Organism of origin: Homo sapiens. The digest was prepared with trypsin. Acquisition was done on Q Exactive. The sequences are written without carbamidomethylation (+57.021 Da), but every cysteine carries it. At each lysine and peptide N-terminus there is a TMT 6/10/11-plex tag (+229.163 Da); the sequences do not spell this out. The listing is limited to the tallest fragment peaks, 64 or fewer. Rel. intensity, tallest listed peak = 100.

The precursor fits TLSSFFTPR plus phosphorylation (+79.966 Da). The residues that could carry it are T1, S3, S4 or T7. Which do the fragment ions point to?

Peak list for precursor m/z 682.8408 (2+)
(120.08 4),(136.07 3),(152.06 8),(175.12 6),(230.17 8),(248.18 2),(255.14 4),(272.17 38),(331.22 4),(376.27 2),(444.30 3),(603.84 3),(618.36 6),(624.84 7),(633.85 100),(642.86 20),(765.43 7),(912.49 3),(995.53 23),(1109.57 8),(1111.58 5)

The peptide is TLSSFFT(+79.97)PR; the site is T7. Evidence: b4 at 618.36, b5 at 765.43 and b6 at 912.49. Fits T7. Does not fit S4. It is T7, and not S3, that fits b4 at 618.36, b5 at 765.43 and b6 at 912.49. For b1 at 331.22, b4 at 618.36 and b5 at 765.43, T7 gives a match and placement on T1 gives none.

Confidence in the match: very high
Peak assignments: 175.12 (y1), 272.17 (y2), 331.22 (b1), 444.30 (b2), 618.36 (b4), 765.43 (b5), 912.49 (b6), 255.14 (y2-NH3), 995.53 (b7-H3PO4), 633.85 (precursor-H3PO4²⁺), 120.08 (F immonium), 230.17 (cleaved tag)